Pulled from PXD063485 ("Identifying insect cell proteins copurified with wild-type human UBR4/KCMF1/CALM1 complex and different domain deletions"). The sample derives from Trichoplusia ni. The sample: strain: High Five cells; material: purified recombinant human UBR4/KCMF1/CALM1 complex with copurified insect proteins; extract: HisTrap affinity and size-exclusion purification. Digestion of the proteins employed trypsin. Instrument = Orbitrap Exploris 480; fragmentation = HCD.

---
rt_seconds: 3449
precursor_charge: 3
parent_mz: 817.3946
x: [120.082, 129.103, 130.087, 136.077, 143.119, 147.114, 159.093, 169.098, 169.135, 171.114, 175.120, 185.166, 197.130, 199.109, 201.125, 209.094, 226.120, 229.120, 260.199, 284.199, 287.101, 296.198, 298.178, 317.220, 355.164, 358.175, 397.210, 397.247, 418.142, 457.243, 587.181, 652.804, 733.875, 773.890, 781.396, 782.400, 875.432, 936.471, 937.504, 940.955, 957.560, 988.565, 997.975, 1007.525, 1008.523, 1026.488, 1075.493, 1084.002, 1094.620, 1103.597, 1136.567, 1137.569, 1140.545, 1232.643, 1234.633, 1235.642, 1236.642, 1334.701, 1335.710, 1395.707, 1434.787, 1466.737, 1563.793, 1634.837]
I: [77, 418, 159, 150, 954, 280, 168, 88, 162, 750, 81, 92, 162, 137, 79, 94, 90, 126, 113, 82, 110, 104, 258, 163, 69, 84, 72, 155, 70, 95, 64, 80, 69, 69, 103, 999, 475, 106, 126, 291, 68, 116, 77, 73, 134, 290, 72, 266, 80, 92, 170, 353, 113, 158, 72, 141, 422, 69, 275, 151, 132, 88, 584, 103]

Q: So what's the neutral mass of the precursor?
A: 2449.162 Da. Working: subtract the proton mass 1.00728 from the m/z, then multiply by 3.

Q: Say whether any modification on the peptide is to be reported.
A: Nope.

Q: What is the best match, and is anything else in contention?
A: AVLDGNMDAPAYEDAAREMLGIK
Assignment confidence: 99%

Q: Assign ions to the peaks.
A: 147.11 -> y1, 260.20 -> y2, 317.22 -> y3, 988.57 -> y9, 1103.60 -> y10, 1232.64 -> y11, 1395.71 -> y12, 1466.74 -> y13, 733.88 -> y13^2, 1563.79 -> y14, 782.40 -> y14^2, 1634.84 -> y15, 875.43 -> y16^2, 940.96 -> y17^2, 997.98 -> y18^2, 1026.49 -> y19^2, 1084.00 -> y20^2, 1140.55 -> y21^2, 171.11 -> b2, 284.20 -> b3, 129.10 -> y1-H2O, 130.09 -> y1-NH3, 773.89 -> y14-NH3^2, 1075.49 -> y20-NH3^2, 143.12 -> a2, 169.10 -> int(AP), 201.13 -> int(LD-CO), 229.12 -> int(LD), 287.10 -> int(DGN), 355.16 -> int(DAPA), 418.14 -> int(DGNM), 136.08 -> Y immonium

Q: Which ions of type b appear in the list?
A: b2 and b3.

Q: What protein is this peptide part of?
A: Paired amphipathic helix protein Sin3b (LOC113504319, A0A7E5WQC9), residues 1135 to 1157; number of other genes with the same peptide: 1.

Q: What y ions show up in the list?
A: y1, y2, y3, y9, y10, y11, y12, y13, y14, y15, y16, y17, y18, y19, y20 and y21.

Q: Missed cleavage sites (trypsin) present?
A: Missed sites: 1, after R17.